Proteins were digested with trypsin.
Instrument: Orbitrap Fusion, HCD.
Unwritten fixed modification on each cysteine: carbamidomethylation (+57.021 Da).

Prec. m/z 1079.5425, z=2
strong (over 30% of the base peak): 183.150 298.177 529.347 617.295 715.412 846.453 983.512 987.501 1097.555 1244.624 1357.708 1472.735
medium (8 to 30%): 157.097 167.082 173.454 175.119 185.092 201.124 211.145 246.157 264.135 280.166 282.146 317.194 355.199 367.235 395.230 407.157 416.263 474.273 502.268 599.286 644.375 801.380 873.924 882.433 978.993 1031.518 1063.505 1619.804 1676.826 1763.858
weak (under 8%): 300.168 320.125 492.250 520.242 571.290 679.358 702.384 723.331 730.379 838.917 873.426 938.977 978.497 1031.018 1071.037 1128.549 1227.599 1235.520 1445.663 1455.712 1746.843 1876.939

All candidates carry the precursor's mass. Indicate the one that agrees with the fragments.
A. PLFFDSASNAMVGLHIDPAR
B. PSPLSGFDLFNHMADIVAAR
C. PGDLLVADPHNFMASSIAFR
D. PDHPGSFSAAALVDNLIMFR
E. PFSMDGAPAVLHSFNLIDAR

Choice B, PSPLSGFDLFNHMADIVAAR. Matched b and y ions stand at 4 for A, 27 for B, 3 for C, 2 for D and 4 for E.

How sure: confident
Interpreted peaks: 157.097 a(2); 167.082 b(2)-H2O; 175.119 y(1); 183.150 PL-CO internal; 185.092 b(2); 201.124 LS internal; 211.145 PL internal; 246.157 y(2); 264.135 b(3)-H2O; 280.166 SPL-H2O internal; 282.146 b(3); 298.177 SPL internal; 300.168 y(3)-NH3; 317.194 y(3); 320.125 GFD internal; 355.199 PLSG internal; 367.235 a(4); 395.230 b(4); 407.157 SGFD internal; 416.263 y(4); 502.268 PLSGF internal; 529.347 y(5); 617.295 PLSGFD internal; 644.375 y(6); 679.358 y(12)++; 715.412 y(7); 801.380 b(8); 838.917 y(15)++; 846.453 y(8); 873.426 y(16)-H2O++; 873.924 y(16)-NH3++; 882.433 y(16)++; 938.977 y(17)++; 978.497 y(18)-H2O++; 978.993 y(18)-NH3++; 983.512 y(9); 987.501 y(18)++; 1031.018 y(19)++; 1031.518 y(19)++ iso1; 1071.037 precursor-NH3++; 1097.555 y(10); 1227.599 y(11)-NH3; 1244.624 y(11); 1357.708 y(12); 1455.712 y(13)-NH3; 1472.735 y(13); 1619.804 y(14); 1676.826 y(15); 1746.843 y(16)-NH3; 1763.858 y(16); 1876.939 y(17)